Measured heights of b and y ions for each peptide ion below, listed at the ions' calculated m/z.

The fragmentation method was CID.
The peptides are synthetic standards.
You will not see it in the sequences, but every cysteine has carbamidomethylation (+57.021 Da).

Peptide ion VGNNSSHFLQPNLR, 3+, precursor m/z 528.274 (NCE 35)
742.374 [1000] <y13^2+>
499.299 [940] <y4>
713.863 [630] <y12^2+>
542.762 [270] <b10^2+>
599.820 [260] <y10^2+>
627.357 [220] <y5>
656.841 [210] <y11^2+>
512.788 [150] <y8^2+>
250.153 [120] <y4^2+>
478.733 [110] <b9^2+>
556.304 [100] <y9^2+>
648.310 [80] <b12^2+>
740.441 [80] <y6>
385.183 [50] <b4>
422.191 [50] <b8^2+>
444.259 [50] <y7^2+>
696.306 [50] <b7>
956.458 [40] <b9>
1084.517 [40] <b10>
157.097 [30] <b2>
402.246 [30] <y3>
472.215 [30] <b5>
591.289 [30] <b11^2+>
843.374 [30] <b8>
175.119 [20] <y1>
271.140 [20] <b3>
288.203 [20] <y2>
314.182 [20] <y5^2+>
370.724 [20] <y6^2+>
559.247 [20] <b6>
704.852 [20] <b13^2+>
887.510 [20] <y7>

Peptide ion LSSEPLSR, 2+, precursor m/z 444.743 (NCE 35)
688.362 [1000] <y6>
472.288 [849] <y4>
201.123 [333] <b2>
417.198 [318] <b4>
236.648 [182] <y4^2+>
775.394 [182] <y7>
601.330 [121] <y5>
344.685 [91] <y6^2+>
375.235 [45] <y3>
175.119 [30] <y1>
262.151 [30] <y2>
388.201 [30] <y7^2+>
288.155 [15] <b3>

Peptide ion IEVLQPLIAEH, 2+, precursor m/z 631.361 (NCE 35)
679.377 [1000] <y6>
583.345 [430] <b5>
680.398 [300] <b6>
807.436 [270] <y7>
920.520 [270] <y8>
1019.588 [250] <y9>
243.134 [220] <b2>
342.202 [220] <b3>
356.156 [190] <y3>
455.286 [150] <b4>
582.325 [150] <y5>
906.566 [150] <b8>
510.298 [120] <y9^2+>
574.819 [80] <y10^2+>
469.241 [50] <y4>
793.482 [50] <b7>
404.222 [40] <y7^2+>
285.119 [30] <y2>
460.764 [30] <y8^2+>
977.603 [10] <b9>
1148.631 [10] <y10>

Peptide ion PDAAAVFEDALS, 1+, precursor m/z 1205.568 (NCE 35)
1100.526 [1000] <b11>
987.442 [560] <b10>
916.405 [220] <b9>
801.378 [150] <b8>
525.267 [90] <b6>
672.335 [50] <b7>
426.198 [40] <b5>
681.309 [20] <y6>
780.377 [10] <y7>

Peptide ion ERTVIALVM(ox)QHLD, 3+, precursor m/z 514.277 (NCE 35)
486.267 [1000] <b4>
659.282 [300] <y5>
441.774 [270] <b8^2+>
758.350 [180] <y6>
670.388 [170] <b6>
392.240 [160] <b7^2+>
783.472 [160] <b7>
704.392 [150] <b12^2+>
379.679 [130] <y6^2+>
436.221 [100] <y7^2+>
647.850 [100] <b11^2+>
471.739 [80] <y8^2+>
330.145 [60] <y5^2+>
335.698 [60] <b6^2+>
599.351 [60] <b5>
384.188 [50] <y3>
300.179 [40] <b5^2+>
579.321 [30] <b10^2+>
871.434 [30] <y7>
882.541 [30] <b8>
247.129 [20] <y2>
286.151 [20] <b2>
942.471 [20] <y8>
243.637 [10] <b4^2+>

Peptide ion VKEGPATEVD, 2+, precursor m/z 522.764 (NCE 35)
456.245 [1000] <b9^2+>
817.357 [900] <y8>
812.415 [880] <b8>
683.372 [430] <b7>
463.203 [360] <y4>
911.483 [340] <b9>
582.325 [270] <b6>
228.171 [250] <b2>
233.113 [240] <y2>
406.711 [240] <b8^2+>
631.293 [210] <y6>
511.287 [170] <b5>
357.213 [150] <b3>
688.315 [150] <y7>
473.230 [140] <y9^2+>
414.235 [130] <b4>
945.452 [130] <y9>
362.156 [70] <y3>
534.241 [20] <y5>
342.190 [10] <b7^2+>